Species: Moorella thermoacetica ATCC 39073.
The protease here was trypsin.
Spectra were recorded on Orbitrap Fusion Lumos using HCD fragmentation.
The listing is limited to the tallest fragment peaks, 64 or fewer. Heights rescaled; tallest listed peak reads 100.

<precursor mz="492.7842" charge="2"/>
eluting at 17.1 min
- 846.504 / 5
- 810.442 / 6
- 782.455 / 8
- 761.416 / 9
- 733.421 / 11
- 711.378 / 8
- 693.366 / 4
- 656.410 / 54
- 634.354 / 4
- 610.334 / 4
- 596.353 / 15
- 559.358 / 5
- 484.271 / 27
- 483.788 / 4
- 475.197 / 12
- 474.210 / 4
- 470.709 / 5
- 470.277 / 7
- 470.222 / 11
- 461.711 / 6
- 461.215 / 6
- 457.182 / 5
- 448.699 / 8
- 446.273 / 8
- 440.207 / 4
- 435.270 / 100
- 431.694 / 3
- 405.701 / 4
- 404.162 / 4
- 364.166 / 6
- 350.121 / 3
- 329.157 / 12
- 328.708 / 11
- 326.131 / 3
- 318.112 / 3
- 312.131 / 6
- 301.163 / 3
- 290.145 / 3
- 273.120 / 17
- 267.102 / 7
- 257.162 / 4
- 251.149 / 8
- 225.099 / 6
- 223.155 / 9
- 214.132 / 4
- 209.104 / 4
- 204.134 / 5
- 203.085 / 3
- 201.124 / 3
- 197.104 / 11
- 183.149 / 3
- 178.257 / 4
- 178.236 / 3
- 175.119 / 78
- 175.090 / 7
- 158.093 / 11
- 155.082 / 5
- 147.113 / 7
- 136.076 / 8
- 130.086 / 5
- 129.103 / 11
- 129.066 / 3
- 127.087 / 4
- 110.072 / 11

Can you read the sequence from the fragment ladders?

A neutral mass of 983.554 Da follows from the precursor at m/z 492.7842 with charge 2+.

With water plus a proton (19.018) as the starting point, the y ladder from the C-terminus reads:
y1 175.119: +156.101 = R
y(n) 446.273: +271.154 = an unresolved gap
y(n) 559.358: +113.085 = L/I
y(n) 656.410: +97.052 = P
Last y ion to MH+: 328.15 = an unresolved gap

From the N-terminus, the b series, with one proton (1.007) as its origin:
b(n) 329.157: +328.150 = an unresolved gap
b(n) 610.334: +281.177 = an unresolved gap
b(n) 711.378: +101.044 = T
b(n) 810.442: +99.064 = V
Difference between MH+ less water and the last b ion: 156.11 = R

From b 610.334, y 446.273 and the neutral mass: 71.04 = A

Together the steps give <328.150>PLATVR, with each open stretch written as its mass. Each L may be isoleucine.

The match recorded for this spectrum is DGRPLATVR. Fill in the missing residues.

DGR accounts for the 328.150 gap (calc. 328.150).
The peptide's calculated mass is 983.551 Da.

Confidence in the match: very strong, 99%
Explained peaks: 175.119 y1 +R | 446.273 y4 +ATV | 559.358 y5 +L | 656.410 y6 +P | 328.708 y6^2+ | 435.270 y8^2+ +GR | 329.157 b3 +DGR | 610.334 b6 +PLA | 711.378 b7 +T | 810.442 b8 +V | 158.093 y1-NH3 | 257.162 y2-NH3 | 312.131 b3-NH3 | 693.366 b7-H2O | 301.163 a3 | 782.455 a8 | 484.271 precursor-NH3^2+ | 201.124 TV internal | 214.132 GR internal